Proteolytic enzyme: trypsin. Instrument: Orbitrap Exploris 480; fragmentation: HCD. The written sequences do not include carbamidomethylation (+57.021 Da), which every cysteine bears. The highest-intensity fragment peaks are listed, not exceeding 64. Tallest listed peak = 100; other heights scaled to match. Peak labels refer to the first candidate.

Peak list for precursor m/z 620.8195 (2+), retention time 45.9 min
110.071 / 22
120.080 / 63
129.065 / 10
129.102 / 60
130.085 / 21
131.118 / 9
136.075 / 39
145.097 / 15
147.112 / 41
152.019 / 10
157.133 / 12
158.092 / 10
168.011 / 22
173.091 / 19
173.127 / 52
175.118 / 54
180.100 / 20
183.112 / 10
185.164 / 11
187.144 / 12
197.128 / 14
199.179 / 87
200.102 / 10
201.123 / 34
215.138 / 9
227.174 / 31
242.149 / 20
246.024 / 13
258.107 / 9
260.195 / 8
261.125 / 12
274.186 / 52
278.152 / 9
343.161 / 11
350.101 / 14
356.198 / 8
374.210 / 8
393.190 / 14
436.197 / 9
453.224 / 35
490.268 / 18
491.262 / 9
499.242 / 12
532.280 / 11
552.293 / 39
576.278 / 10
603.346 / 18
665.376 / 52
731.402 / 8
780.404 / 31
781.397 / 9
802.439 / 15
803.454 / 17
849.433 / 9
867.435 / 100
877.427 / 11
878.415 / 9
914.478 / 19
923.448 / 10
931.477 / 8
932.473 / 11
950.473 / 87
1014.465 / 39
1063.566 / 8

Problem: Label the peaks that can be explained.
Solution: 867.435 = y7 | 199.179 = a2 | 950.473 = y8-64 | 120.080 = F immonium | 175.118 = y1 | 665.376 = y5 | 552.293 = y4 | 1014.465 = y8 | 453.224 = y3 | 227.174 = b2 | 780.404 = y6 | 350.101 = internal-M(+15.99)SD | 158.092 = y1-17 | 436.197 = y3-17 | 374.210 = b3 | 356.198 = b3-18

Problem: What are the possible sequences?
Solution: LLM(+15.99)SDIVFMR
Reliability: 99%
Close rivals: none close

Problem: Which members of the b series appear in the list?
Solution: b2 and b3.

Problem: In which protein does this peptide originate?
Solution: Ribosome biogenesis protein BMS1 homolog (BMS1, Q14692), residues 1090 to 1099.

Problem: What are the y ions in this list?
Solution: y1, y3, y4, y5, y6, y7 and y8.

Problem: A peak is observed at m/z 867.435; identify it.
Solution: m/z 867.435 is y7: the last 7 residues (SDIVFMR), charge 1+.